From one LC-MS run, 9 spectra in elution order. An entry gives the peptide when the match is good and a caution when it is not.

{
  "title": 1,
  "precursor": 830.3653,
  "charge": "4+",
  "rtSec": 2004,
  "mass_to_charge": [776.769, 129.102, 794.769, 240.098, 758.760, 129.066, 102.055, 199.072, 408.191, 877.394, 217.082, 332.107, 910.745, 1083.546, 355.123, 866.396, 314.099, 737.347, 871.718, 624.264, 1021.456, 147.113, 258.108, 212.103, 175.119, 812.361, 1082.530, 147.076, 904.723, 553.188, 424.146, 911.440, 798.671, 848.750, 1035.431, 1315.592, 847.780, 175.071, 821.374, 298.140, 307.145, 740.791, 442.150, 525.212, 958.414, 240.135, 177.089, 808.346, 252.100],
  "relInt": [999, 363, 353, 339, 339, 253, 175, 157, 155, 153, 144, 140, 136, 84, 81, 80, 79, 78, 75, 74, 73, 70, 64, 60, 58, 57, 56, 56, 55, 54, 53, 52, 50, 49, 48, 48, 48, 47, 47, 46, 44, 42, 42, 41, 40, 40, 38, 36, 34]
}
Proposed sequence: EQDSEVSEDTKSEEKETEENKELTDTC(+57.02)K as its M+1 isotope - 90%
Molecular formula: C131H213N35O63S
Marked peaks:
* 147.113 = y1
* 307.145 = y2
* 408.191 = y3
* 624.264 = y5
* 737.347 = y6
* 866.396 = y7
* 1315.592 = y22++
* 877.394 = y22+++
* 258.108 = b2
* 129.102 = y1-H2O
* 240.098 = b2-H2O
* 355.123 = b3-H2O
* 442.150 = b4-H2O
* 102.055 = a1
* 314.099 = internal-DSE-H2O
* 332.107 = internal-DSE

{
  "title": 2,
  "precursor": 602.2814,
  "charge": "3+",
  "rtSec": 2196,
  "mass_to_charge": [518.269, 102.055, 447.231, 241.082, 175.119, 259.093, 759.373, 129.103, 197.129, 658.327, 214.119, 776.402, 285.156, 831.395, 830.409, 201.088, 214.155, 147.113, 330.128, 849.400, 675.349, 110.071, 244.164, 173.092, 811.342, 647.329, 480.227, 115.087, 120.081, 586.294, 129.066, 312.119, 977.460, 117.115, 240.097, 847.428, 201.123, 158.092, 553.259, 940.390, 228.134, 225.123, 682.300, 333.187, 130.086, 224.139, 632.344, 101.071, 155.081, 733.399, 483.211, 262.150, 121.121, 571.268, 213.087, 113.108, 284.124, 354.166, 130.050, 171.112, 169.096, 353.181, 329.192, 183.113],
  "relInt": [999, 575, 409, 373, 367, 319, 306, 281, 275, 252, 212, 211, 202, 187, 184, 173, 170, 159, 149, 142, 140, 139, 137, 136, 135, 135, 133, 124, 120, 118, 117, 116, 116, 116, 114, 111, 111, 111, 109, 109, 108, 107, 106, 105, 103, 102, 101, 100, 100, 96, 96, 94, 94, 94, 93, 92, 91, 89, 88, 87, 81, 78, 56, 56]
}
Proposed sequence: QLEEAEEEATR(+0.98)ANASR - 95%
Molecular formula: C71H117N23O32
Marked peaks:
* 175.119 = y1
* 262.150 = y2
* 333.187 = y3
* 447.231 = y4
* 518.269 = y5
* 675.349 = y6
* 776.402 = y7
* 847.428 = y8
* 553.259 = y10++
* 571.268 = b5
* 158.092 = y1-NH3
* 658.327 = y6-NH3
* 759.373 = y7-NH3
* 830.409 = y8-NH3
* 480.227 = y9-NH3++
* 224.139 = b2-H2O
* 225.123 = b2-NH3
* 353.181 = b3-H2O
* 354.166 = b3-NH3
* 483.211 = b4-NH3
* 682.300 = b6-H2O
* 811.342 = b7-H2O
* 940.390 = b8-H2O
* 101.071 = a1
* 214.155 = a2
* 155.081 = internal-AT-H2O
* 173.092 = internal-AT
* 201.088 = internal-EA
* 241.082 = internal-EE-H2O
* 259.093 = internal-EE
* 312.119 = internal-EEA-H2O
* 330.128 = internal-EEA
* 102.055 = imm(E)

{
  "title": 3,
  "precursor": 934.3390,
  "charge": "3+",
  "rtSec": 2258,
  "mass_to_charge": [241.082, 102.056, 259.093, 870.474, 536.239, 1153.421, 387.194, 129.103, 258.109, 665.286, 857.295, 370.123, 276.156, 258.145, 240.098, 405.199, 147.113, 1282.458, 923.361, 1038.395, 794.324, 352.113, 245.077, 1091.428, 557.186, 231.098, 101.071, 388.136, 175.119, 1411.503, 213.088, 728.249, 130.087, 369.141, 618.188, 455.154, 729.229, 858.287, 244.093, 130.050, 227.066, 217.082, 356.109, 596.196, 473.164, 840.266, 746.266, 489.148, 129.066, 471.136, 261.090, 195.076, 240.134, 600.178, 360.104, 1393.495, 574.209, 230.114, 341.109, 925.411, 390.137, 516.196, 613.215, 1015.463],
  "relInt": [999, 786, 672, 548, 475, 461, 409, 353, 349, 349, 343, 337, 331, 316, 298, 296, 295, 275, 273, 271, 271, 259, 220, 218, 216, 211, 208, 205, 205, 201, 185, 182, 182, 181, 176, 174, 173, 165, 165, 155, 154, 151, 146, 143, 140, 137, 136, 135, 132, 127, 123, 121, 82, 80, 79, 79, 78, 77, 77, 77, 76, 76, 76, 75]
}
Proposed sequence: QDNDTGNEEQEEEEDDEEEMEEK as its M+1 isotope - 60%; or QDNDTGN(+0.98)EEQEEEEDDEEEMEEK - 30%
A deamidated peptide is hard to tell from a heavier isotope of the unmodified one.
Marked peaks, taking the likeliest candidate:
* 147.113 = y1
* 276.156 = y2
* 405.199 = y3
* 536.239 = y4
* 665.286 = y5
* 794.324 = y6
* 923.361 = y7
* 1038.395 = y8
* 1153.421 = y9
* 1282.458 = y10
* 1411.503 = y11
* 244.093 = b2
* 473.164 = b4
* 574.209 = b5
* 129.103 = y1-H2O
* 130.087 = y1-NH3
* 258.145 = y2-H2O
* 1393.495 = y11-H2O
* 227.066 = b2-NH3
* 341.109 = b3-NH3
* 455.154 = b4-H2O
* 557.186 = b5-NH3
* 613.215 = b6-H2O
* 728.249 = b7-NH3
* 857.295 = b8-NH3
* 101.071 = a1
* 217.082 = internal-DT
* 230.114 = internal-EQ-CO
* 231.098 = internal-EE-CO
* 240.098 = internal-EQ-H2O
* 241.082 = internal-EE-H2O
* 245.077 = internal-ED
* 258.109 = internal-EQ
* 259.093 = internal-EE
* 261.090 = internal-EM
* 360.104 = internal-EDD
* 370.123 = internal-EEE-H2O
* 388.136 = internal-EEE
* 489.148 = internal-EEDD
* 516.196 = internal-EEQE
* 102.056 = imm(E)

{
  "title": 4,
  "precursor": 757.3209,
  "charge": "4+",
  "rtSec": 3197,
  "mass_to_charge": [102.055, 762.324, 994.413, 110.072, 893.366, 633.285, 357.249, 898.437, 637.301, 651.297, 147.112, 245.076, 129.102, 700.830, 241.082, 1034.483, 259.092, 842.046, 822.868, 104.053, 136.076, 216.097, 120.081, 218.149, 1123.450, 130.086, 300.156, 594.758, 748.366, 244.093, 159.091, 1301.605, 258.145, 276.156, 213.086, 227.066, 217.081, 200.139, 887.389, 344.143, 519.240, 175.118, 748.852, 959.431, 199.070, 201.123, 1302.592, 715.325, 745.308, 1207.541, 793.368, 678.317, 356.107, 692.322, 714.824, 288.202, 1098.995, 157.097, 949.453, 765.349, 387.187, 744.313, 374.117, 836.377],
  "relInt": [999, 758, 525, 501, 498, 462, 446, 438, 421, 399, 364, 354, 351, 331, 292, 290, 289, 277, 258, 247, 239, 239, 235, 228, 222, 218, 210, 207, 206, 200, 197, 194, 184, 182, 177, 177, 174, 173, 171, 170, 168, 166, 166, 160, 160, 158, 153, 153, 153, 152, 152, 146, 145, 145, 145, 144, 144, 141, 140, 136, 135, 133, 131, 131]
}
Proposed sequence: WTHDKYQGDGIVEDEEETMENNEEK as its M+1 isotope - 90%
Molecular formula: C126H185N33O52S
Marked peaks:
* 147.112 = y1
* 276.156 = y2
* 519.240 = y4
* 633.285 = y5
* 762.324 = y6
* 893.366 = y7
* 994.413 = y8
* 1123.450 = y9
* 959.431 = b7
* 594.758 = b10++
* 1301.605 = b11
* 651.297 = b11++
* 700.830 = b12++
* 765.349 = b13++
* 822.868 = b14++
* 887.389 = b15++
* 129.102 = y1-H2O
* 130.086 = y1-NH3
* 258.145 = y2-H2O
* 387.187 = y3-H2O
* 744.313 = y6-H2O
* 745.308 = y6-NH3
* 692.322 = b12-NH3++
* 216.097 = internal-EN-CO
* 217.081 = internal-ED-CO
* 227.066 = internal-ED-H2O
* 241.082 = internal-EE-H2O
* 244.093 = internal-EN
* 245.076 = internal-ED
* 259.092 = internal-EE
* 344.143 = internal-VED
* 356.107 = internal-EDE-H2O
* 374.117 = internal-EDE
* 102.055 = imm(E)
* 104.053 = imm(M)
* 110.072 = imm(H)
* 136.076 = imm(Y)
* 159.091 = imm(W)

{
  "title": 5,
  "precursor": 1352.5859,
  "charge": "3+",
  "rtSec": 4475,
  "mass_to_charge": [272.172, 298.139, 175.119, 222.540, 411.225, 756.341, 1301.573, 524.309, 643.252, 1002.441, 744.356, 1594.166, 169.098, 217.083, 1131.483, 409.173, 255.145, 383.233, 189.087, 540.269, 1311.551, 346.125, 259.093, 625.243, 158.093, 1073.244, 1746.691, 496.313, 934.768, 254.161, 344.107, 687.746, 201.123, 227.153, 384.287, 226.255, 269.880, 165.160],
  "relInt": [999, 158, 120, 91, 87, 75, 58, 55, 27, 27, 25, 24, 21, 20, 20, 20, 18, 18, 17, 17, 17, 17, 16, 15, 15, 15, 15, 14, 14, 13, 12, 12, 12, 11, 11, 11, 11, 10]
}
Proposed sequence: SEEPAEILPPARDEEEEEEEGMEQGLEEEEEVDPR as its M+1 isotope - 85%
Molecular formula: C166H256N42O74S
Marked peaks:
* 175.119 = y1
* 272.172 = y2
* 744.356 = y6
* 1002.441 = y8
* 1131.483 = y9
* 1301.573 = y11
* 217.083 = b2
* 346.125 = b3
* 643.252 = b6
* 756.341 = b7
* 158.093 = y1-NH3
* 254.161 = y2-H2O
* 255.145 = y2-NH3
* 625.243 = b6-H2O
* 189.087 = a2
* 169.098 = internal-PA
* 259.093 = internal-EE
* 298.139 = internal-EPA
* 411.225 = internal-PAEI
* 524.309 = internal-PAEIL

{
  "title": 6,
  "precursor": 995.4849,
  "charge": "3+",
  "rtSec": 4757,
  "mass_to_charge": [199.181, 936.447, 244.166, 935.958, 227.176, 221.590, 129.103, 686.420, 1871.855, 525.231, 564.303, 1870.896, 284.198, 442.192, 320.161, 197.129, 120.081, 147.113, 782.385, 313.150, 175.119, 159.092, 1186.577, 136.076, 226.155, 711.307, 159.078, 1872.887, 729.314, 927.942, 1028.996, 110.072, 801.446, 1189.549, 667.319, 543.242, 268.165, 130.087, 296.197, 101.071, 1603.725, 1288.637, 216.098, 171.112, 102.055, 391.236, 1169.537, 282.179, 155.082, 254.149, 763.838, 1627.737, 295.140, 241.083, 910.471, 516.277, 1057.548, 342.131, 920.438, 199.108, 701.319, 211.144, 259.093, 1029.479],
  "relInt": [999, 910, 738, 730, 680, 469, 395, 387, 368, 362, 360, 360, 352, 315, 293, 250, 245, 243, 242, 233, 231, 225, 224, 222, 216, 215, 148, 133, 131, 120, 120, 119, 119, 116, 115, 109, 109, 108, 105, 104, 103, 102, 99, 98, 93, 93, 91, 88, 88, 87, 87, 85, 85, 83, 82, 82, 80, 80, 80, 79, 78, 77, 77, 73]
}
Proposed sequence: LLGTPSQETWPGISSNEEFKNYNFPK as its M+1 isotope - 60%; or LLGTPSQ(+0.98)ETWPGISSNEEFKNYNFPK - 25%
A deamidated peptide is hard to tell from a heavier isotope of the unmodified one.
Marked peaks, taking the likeliest candidate:
* 147.113 = y1
* 244.166 = y2
* 391.236 = y3
* 782.385 = y6
* 910.471 = y7
* 1057.548 = y8
* 1186.577 = y9
* 1603.725 = y13
* 1870.896 = y16
* 935.958 = y16++
* 1028.996 = y17++
* 227.176 = b2
* 284.198 = b3
* 129.103 = y1-H2O
* 130.087 = y1-NH3
* 226.155 = y2-H2O
* 199.181 = a2
* 155.082 = internal-PG
* 159.078 = internal-GT
* 171.112 = internal-LG
* 199.108 = internal-TP
* 216.098 = internal-SQ
* 241.083 = internal-EE-H2O
* 259.093 = internal-EE
* 268.165 = internal-PGI
* 295.140 = internal-PSQ-H2O
* 313.150 = internal-PSQ
* 442.192 = internal-PSQE
* 543.242 = internal-PSQET
* 101.071 = imm(Q)
* 102.055 = imm(E)
* 120.081 = imm(F)
* 136.076 = imm(Y)
* 159.092 = imm(W)

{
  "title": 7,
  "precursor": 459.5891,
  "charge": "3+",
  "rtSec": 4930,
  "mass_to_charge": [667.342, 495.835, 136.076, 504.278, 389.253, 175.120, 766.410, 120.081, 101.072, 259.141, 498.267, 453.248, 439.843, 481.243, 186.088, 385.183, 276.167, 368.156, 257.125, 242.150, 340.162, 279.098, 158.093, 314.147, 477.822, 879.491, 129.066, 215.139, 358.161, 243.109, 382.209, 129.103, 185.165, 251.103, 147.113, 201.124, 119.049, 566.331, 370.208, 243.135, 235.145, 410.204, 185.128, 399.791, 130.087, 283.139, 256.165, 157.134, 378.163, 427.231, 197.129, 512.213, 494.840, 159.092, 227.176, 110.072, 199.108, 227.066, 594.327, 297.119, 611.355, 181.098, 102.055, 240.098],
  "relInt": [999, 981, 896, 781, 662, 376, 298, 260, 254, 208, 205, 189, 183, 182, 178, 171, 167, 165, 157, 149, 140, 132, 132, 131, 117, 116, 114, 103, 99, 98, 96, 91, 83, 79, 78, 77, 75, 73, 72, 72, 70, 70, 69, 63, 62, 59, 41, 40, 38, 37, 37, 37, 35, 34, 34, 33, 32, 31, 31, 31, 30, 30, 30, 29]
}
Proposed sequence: GANAALLVYDITR - 99%
Molecular formula: C61H101N17O19
Marked peaks:
* 175.120 = y1
* 276.167 = y2
* 389.253 = y3
* 504.278 = y4
* 667.342 = y5
* 766.410 = y6
* 879.491 = y7
* 129.066 = b2
* 243.109 = b3
* 314.147 = b4
* 385.183 = b5
* 498.267 = b6
* 611.355 = b7
* 158.093 = y1-NH3
* 259.141 = y2-NH3
* 297.119 = b4-NH3
* 368.156 = b5-NH3
* 481.243 = b6-NH3
* 594.327 = b7-NH3
* 101.072 = a2
* 157.134 = internal-AL-CO
* 185.128 = internal-AL
* 186.088 = internal-AN
* 197.129 = internal-IT-H2O
* 215.139 = internal-IT
* 227.176 = internal-LL
* 251.103 = internal-YD-CO
* 256.165 = internal-AAL
* 257.125 = internal-ANA
* 279.098 = internal-YD
* 370.208 = internal-NAAL
* 136.076 = imm(Y)

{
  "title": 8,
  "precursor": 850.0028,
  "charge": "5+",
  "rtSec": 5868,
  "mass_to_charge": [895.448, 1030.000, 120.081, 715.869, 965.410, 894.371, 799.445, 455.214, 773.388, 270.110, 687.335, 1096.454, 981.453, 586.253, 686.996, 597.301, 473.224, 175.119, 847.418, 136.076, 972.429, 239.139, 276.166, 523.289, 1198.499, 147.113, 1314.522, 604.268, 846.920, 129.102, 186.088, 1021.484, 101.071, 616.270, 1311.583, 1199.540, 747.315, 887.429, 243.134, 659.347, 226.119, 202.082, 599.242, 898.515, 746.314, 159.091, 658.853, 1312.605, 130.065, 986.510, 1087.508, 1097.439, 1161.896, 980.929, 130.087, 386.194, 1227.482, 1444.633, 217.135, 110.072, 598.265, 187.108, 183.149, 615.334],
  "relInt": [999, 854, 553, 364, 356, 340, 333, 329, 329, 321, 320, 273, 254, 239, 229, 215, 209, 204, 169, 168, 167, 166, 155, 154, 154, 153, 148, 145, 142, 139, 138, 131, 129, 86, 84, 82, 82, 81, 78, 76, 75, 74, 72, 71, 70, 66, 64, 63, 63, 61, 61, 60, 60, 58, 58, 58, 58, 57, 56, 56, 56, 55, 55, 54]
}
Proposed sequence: SNTGGQAFPQC(+57.02)VFDHWQILPGDPFDNSSRPSQVVAETR as its M+1 isotope - 90%
Molecular formula: C185H274N54O60S
Marked peaks:
* 175.119 = y1
* 276.166 = y2
* 615.334 = y11++
* 658.853 = y12++
* 715.869 = y13++
* 773.388 = y14++
* 846.920 = y15++
* 895.448 = y16++
* 597.301 = y16+++
* 1030.000 = y19++
* 686.996 = y19+++
* 202.082 = b2
* 616.270 = b7
* 980.929 = b17++
* 1021.484 = y19-NH3++
* 598.265 = b7-H2O
* 599.242 = b7-NH3
* 746.314 = b8-NH3
* 186.088 = internal-GQ
* 226.119 = internal-PQ
* 270.110 = internal-PGD
* 747.315 = internal-PQC(+57.02)VFD
* 101.071 = imm(Q)
* 110.072 = imm(H)
* 120.081 = imm(F)
* 159.091 = imm(W)
* 687.335 = y19+++ isotope
* 847.418 = y15++ isotope

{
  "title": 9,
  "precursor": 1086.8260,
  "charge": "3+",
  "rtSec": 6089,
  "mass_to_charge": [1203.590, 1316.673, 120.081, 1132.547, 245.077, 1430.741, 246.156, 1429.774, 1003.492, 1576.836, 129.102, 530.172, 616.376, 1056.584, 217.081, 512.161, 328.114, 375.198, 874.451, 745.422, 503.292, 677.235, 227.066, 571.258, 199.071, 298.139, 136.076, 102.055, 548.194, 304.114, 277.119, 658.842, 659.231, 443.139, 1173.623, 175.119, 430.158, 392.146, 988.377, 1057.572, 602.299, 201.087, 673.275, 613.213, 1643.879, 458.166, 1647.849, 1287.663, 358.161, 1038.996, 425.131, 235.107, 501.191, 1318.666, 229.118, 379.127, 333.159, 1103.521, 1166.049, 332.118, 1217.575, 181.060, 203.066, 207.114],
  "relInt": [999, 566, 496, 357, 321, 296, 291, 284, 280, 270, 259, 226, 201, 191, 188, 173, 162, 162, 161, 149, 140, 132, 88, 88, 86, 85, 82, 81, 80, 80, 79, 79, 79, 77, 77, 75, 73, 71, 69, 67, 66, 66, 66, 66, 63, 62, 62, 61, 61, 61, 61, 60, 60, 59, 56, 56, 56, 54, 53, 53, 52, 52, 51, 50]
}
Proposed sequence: EDTDSFEDLEADENAFLIAEEEELKEAR as its M+1 isotope - 90%
Molecular formula: C138H209N33O58
Marked peaks:
* 175.119 = y1
* 246.156 = y2
* 375.198 = y3
* 503.292 = y4
* 616.376 = y5
* 745.422 = y6
* 874.451 = y7
* 1003.492 = y8
* 1132.547 = y9
* 1203.590 = y10
* 602.299 = y10++
* 1316.673 = y11
* 658.842 = y11++
* 1429.774 = y12
* 1576.836 = y13
* 1647.849 = y14
* 1038.996 = y18++
* 1103.521 = y19++
* 1217.575 = y21++
* 245.077 = b2
* 548.194 = b5
* 227.066 = b2-H2O
* 328.114 = b3-H2O
* 443.139 = b4-H2O
* 530.172 = b5-H2O
* 677.235 = b6-H2O
* 102.055 = a1
* 217.081 = a2
* 201.087 = internal-EA
* 203.066 = internal-DS
* 207.114 = internal-SF-CO
* 229.118 = internal-DL
* 235.107 = internal-SF
* 277.119 = internal-FE
* 304.114 = internal-TDS
* 358.161 = internal-EDL
* 392.146 = internal-FED
* 430.158 = internal-ADEN
* 120.081 = imm(F)

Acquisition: The specimen is from Homo sapiens. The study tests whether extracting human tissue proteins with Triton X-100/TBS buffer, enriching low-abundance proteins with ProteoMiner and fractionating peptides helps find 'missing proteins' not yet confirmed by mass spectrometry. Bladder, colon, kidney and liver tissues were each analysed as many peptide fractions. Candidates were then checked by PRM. Sample conditions: material: kidney tissue; method: LC-MS/MS, Q Exactive HF. Proteins were cut into peptides with trypsin. Acquired with HCD fragmentation.